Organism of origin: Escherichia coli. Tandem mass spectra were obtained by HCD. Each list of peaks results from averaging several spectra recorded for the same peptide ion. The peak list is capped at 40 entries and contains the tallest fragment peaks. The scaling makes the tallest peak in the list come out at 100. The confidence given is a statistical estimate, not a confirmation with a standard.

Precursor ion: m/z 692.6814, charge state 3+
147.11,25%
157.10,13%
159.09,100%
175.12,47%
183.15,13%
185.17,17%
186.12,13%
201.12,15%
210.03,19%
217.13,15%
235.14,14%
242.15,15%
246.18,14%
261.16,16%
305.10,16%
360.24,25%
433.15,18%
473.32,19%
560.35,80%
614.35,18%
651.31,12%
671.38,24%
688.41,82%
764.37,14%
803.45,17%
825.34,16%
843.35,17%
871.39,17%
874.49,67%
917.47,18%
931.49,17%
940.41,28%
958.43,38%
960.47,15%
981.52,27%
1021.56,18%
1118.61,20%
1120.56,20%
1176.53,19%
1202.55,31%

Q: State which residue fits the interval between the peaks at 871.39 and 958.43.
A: Spacing 87.04 -> serine (S), residue mass 87.03.

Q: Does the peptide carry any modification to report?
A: No modifications to list.

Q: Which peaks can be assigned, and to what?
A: {"159.09": "immonium W", "688.41": "y6", "560.35": "y5", "874.49": "y7", "175.12": "y1", "958.43": "b9", "1202.55": "b11", "940.41": "b9-H2O", "360.24": "y3", "671.38": "y6-NH3", "1118.61": "y9", "473.32": "y4", "1021.56": "y8", "871.39": "b8", "201.12": "int SL", "960.47": "y16^2+", "186.12": "int GK", "157.10": "b2", "651.31": "b6"}

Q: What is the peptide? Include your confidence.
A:
1. GVIDEHGYSPFWQSLGKR (prob. 99%)

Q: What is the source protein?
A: Arginine N-succinyltransferase (astA, P0AE37), residues 165 to 182.

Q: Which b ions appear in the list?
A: b2, b6, b8, b9 and b11.

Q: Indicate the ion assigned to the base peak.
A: You are looking at immonium W at m/z 159.09, which corresponds to the immonium ion of tryptophan.